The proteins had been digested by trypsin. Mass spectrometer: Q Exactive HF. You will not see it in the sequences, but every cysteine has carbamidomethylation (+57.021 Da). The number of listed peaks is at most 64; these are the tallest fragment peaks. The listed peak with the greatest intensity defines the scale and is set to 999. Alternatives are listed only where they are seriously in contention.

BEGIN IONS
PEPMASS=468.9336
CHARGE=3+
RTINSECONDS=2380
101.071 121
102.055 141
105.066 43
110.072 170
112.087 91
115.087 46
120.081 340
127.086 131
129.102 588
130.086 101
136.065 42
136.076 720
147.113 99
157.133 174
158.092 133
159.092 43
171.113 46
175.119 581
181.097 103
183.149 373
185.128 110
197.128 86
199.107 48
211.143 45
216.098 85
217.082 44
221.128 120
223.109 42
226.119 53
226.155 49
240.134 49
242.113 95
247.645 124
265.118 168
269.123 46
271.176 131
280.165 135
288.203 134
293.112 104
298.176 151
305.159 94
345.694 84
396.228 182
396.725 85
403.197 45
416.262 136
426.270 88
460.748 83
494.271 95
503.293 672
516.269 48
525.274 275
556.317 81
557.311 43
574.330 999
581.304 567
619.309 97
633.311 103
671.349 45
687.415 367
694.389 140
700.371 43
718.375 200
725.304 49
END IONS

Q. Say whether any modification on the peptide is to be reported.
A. Nope.

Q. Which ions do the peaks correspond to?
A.
  101.07 Q immonium
  102.06 E immonium
  112.09 R-NH3 immonium
  136.08 Y immonium
  157.13 int LA-CO
  158.09 y1-NH3+
  171.11 int PT-CO
  175.12 y1+
  181.10 int PT-H2O
  185.13 int LA
  199.11 int PT
  216.10 int SQ
  226.16 int KP
  265.12 a2+
  271.18 y2-NH3+
  280.17 int PTV-H2O
  288.20 y2+
  293.11 b2+
  298.18 int PTV
  403.20 b3-H2O+
  416.26 y3+
  426.27 int KPTV
  503.29 y4+
  556.32 y5-H2O+
  574.33 y5+
  619.31 b5+
  687.42 y6+
  700.37 b6-H2O+
  718.38 b6+

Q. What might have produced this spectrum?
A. YEKPTVLASQIR
Match confidence: confident, 99%
Other possibilities: none close

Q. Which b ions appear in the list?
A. b2, b5 and b6.

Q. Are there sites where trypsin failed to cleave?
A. Zero missed sites.

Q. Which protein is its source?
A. Uncharacterized protein (DPMN_113168, A0A9D4KHY8), residues 773 to 784.

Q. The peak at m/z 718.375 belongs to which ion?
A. At m/z 718.375: b6+, corresponding to the first 6 residues (YEKPTV), charge 1+.